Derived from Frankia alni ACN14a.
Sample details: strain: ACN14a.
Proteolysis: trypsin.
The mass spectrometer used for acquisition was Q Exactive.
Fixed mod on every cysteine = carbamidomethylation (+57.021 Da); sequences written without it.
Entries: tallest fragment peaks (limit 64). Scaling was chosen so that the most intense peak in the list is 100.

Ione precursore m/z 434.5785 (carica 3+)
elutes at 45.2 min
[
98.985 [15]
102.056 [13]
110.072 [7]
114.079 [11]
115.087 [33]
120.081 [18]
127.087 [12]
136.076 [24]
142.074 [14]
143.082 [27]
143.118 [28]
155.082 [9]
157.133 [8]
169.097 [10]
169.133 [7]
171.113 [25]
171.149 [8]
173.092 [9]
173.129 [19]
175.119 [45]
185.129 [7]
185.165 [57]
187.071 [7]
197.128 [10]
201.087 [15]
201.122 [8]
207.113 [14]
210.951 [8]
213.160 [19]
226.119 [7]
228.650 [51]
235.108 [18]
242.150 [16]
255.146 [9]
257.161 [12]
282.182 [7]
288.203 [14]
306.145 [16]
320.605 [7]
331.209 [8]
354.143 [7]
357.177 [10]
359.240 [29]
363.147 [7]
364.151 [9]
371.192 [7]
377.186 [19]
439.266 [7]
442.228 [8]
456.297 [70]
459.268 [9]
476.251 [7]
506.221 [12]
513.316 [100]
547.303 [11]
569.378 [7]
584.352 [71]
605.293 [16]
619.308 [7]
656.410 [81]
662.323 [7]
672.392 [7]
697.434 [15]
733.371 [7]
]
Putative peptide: VAAYAELAGPALR (very strong)
Modified residues: none
Formula: C59H96N16O17
Calculated monoisotopic mass: 1300.7139 Da
Error: -0.2 ppm
Intensity explained: 64%
Cleavages seen: 10 of 12
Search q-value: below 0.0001
Fragment annotation:
102.056,immonium E
115.087,int. AA-CO
127.087,int. GP-CO
136.076,immonium Y
143.082,int. AA
143.118,a2+
155.082,int. GP
157.133,int. LA-CO
169.097,int. PA
171.113,b2+
173.092,int. AE-CO
175.119,y1+
185.129,int. LA
201.087,int. AE
207.113,int. AY-CO
226.119,int. AGP
228.650,y4++
235.108,int. AY
242.150,b3+
257.161,y5++
282.182,int. PAL
288.203,y2+
306.145,int. AAY
359.240,y3+
364.151,int. YAE
371.192,int. ELAG
439.266,y4-NH3+
456.297,y4+
476.251,b5+
513.316,y5+
584.352,y6+
605.293,b6+
697.434,y7+